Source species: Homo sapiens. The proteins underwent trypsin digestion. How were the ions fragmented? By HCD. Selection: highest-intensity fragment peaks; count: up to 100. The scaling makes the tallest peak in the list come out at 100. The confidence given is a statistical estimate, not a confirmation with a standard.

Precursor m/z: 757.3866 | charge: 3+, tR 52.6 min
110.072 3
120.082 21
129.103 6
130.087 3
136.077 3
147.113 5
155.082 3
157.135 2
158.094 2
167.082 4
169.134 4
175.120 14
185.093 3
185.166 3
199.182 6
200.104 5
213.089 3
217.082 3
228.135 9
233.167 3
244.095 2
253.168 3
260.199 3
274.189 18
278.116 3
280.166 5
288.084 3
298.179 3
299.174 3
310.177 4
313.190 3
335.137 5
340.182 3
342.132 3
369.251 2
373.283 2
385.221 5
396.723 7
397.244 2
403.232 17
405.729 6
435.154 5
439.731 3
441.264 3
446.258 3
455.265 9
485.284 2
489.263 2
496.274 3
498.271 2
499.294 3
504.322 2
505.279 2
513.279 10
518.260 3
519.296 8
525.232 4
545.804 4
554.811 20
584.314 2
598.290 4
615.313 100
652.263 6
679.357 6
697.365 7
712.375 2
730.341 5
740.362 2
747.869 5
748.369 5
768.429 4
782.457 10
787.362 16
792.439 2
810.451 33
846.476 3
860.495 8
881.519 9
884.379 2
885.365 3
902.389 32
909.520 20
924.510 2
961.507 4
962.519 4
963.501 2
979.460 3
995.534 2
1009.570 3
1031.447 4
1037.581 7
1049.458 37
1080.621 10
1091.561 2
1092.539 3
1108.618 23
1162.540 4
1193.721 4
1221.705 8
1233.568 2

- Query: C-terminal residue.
  Arginine, symbol R.

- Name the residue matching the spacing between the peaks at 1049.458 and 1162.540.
  The gap comes to 113.082. The residue that fits is leucine or isoleucine (L/I), residue mass 113.084.

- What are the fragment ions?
  175.120 (y1), 274.189 (y2), 403.232 (y3), 518.260 (y4), 615.313 (y5), 730.341 (y6), 787.362 (y7), 902.389 (y8), 1049.458 (y9), 525.232 (y9++), 1162.540 (y10), 385.221 (b3), 513.279 (b4), 697.365 (b6), 810.451 (b7), 405.729 (b7++), 909.520 (b8), 455.265 (b8++), 1037.581 (b9), 519.296 (b9++), 1108.618 (b10), 554.811 (b10++), 1221.705 (b11), 158.094 (y1-NH3), 598.290 (y5-NH3), 884.379 (y8-H2O), 885.365 (y8-NH3), 1031.447 (y9-H2O), 253.168 (b2-NH3), 679.357 (b6-H2O), 340.182 (b6-H2O++), 792.439 (b7-H2O), 396.723 (b7-H2O++), 446.258 (b8-H2O++), 545.804 (b10-H2O++), 485.284 (a4), 782.457 (a7), 881.519 (a8), 1080.621 (a10), 167.082 (int PS-H2O), 185.093 (int PS), 200.104 (int QA), 213.089 (int DP), 228.135 (int VQ), 244.095 (int DQ), 280.166 (int PSL-H2O), 288.084 (int N[+0.9840]GD), 298.179 (int PSL), 299.174 (int VQA), 313.190 (int QAI), 342.132 (int PDE), 397.244 (int PSLV), 435.154 (int FN[+0.9840]GD), 120.082 (immonium F)

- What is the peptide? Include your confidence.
  LRDQPSLVQAIFN[+0.9840]GDPDEVR
Conf.: 99%

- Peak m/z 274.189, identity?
  Ion: y2. m/z: 274.189. Corresponds to the last 2 residues (VR), charge 1+.

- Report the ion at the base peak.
  The ion y5 accounts for m/z 615.313: the last 5 residues (PDEVR), charge 1+.

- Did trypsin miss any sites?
  Count: 1. Location: after R2.